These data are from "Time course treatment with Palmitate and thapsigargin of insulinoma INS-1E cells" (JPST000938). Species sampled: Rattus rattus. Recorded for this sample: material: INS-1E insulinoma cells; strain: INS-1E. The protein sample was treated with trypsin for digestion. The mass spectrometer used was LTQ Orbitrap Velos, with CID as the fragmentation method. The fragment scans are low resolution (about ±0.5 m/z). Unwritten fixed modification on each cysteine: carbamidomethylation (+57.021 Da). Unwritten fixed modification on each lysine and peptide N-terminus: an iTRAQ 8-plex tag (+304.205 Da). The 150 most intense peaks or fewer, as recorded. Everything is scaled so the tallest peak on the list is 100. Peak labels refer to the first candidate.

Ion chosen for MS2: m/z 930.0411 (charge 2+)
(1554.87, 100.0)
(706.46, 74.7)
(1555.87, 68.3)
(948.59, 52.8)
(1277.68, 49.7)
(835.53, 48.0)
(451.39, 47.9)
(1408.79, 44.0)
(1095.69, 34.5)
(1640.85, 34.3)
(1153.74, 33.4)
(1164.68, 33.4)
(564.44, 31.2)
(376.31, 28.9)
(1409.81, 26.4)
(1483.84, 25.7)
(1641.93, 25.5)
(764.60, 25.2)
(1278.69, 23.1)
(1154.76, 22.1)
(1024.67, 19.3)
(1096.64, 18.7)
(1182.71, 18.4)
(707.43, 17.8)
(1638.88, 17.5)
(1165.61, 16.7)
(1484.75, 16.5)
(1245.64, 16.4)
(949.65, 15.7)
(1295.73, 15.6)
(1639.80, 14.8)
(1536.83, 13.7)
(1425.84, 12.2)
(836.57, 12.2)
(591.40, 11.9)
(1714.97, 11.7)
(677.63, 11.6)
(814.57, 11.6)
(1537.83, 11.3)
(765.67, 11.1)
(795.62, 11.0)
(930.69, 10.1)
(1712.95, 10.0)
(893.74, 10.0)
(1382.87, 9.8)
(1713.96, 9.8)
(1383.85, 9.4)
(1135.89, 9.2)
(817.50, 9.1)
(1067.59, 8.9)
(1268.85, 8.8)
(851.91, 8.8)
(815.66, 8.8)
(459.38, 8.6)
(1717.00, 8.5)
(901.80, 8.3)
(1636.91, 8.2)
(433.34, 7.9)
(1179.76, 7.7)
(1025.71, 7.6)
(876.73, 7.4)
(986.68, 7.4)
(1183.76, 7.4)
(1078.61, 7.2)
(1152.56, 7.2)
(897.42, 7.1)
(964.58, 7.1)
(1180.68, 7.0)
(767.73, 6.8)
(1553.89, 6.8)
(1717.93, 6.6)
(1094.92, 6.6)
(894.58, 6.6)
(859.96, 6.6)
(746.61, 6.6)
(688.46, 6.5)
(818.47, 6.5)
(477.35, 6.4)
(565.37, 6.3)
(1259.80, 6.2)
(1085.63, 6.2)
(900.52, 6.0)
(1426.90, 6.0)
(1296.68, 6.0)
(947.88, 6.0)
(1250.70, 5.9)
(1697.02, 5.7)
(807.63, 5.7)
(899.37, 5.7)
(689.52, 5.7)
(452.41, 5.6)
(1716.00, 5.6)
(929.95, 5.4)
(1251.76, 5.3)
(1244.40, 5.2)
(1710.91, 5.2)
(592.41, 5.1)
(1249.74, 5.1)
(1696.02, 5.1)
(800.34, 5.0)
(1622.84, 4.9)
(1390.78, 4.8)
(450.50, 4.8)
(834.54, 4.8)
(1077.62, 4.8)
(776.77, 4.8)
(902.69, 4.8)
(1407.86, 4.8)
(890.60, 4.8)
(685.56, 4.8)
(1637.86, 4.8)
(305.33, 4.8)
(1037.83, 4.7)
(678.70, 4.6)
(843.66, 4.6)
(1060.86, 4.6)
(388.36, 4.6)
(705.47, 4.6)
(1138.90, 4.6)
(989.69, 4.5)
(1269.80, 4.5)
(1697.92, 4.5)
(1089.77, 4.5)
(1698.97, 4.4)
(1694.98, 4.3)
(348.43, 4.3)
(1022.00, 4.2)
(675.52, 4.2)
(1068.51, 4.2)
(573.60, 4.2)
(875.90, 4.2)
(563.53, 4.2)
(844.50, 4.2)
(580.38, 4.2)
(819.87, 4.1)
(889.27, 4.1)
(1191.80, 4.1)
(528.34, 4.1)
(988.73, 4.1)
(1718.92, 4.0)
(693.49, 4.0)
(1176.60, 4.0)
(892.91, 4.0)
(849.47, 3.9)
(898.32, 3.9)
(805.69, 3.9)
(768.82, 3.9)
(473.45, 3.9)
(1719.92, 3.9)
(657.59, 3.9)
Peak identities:
451.39 → y1
564.44 → y2
677.63 → y3
764.60 → y4
1024.67 → y6
1153.74 → y7
1268.85 → y8
1382.87 → y9
1483.84 → y10
376.31 → b1
477.35 → b2
591.40 → b3
706.46 → b4
835.53 → b5
948.59 → b6
1095.69 → b7
1182.71 → b8
1295.73 → b9
1408.79 → b10
433.34 → y1-H2O
746.61 → y4-H2O
893.74 → y5-H2O
1250.70 → y8-H2O
459.38 → b2-H2O
688.46 → b4-H2O
817.50 → b5-H2O
1077.62 → b7-H2O
1078.61 → b7-NH3
1164.68 → b8-H2O
1277.68 → b9-H2O
1390.78 → b10-H2O
1067.59 → a7
452.41 → y1 isotope
565.37 → y2 isotope
592.41 → b3 isotope
678.70 → y3 isotope
707.43 → b4 isotope
765.67 → y4 isotope
836.57 → b5 isotope
949.65 → b6 isotope
1025.71 → y6 isotope
1096.64 → b7 isotope
1154.76 → y7 isotope
1183.76 → b8 isotope
1269.80 → y8 isotope
1296.68 → b9 isotope
1383.85 → y9 isotope
1409.81 → b10 isotope
1484.75 → y10 isotope
Assignment: ATNDEIFSILK (99%)
Modified residues: only the fixed ones; Chemical formula: C70[13C]14H139N19[15N]2O25; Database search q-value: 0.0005